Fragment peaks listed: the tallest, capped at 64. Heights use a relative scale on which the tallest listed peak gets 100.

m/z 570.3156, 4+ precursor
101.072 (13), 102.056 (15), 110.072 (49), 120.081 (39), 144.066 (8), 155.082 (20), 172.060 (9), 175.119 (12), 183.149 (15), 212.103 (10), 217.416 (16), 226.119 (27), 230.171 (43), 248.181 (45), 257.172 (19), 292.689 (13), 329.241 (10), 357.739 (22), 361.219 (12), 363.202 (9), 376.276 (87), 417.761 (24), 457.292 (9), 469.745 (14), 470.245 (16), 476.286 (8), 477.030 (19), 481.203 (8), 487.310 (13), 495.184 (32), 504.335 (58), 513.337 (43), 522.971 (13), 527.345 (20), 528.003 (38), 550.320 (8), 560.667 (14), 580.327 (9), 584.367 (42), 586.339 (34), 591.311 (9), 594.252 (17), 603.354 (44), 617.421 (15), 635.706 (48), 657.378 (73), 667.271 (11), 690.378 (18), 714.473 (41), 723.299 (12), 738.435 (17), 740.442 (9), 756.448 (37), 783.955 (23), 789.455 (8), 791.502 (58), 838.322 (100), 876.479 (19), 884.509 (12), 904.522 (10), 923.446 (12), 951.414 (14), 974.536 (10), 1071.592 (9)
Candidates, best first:
  (+229.16)-NLEAVQTDFSTEPLQK(+229.16) [confident, 99%]
Modified residues: a TMT 6/10/11-plex tag on the N-terminus and a TMT 6/10/11-plex tag on K16 | Formula: C95[13C]8H166N22[15N]2O33 | Theoretical neutral mass: 2277.2258 Da | Explained intensity: 34% | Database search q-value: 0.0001 | Neutral mass: 2277.233 Da
Annotated peaks:
mz,ion
376.276,y1
657.378,b4
504.335,y2
230.171,whole tag
714.473,y4
120.081,F immonium
756.448,b5
586.339,b3
357.739,y4 2+
738.435,b5-H2O
617.421,y3
102.056,E immonium
101.072,Q immonium
487.310,y2-NH3
884.509,b6
457.292,b2

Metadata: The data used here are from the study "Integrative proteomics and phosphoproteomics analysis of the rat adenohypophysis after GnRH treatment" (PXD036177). The sample derives from Rattus norvegicus. The proteins were cleaved with trypsin. Instrument = Q Exactive HF; fragmentation = HCD.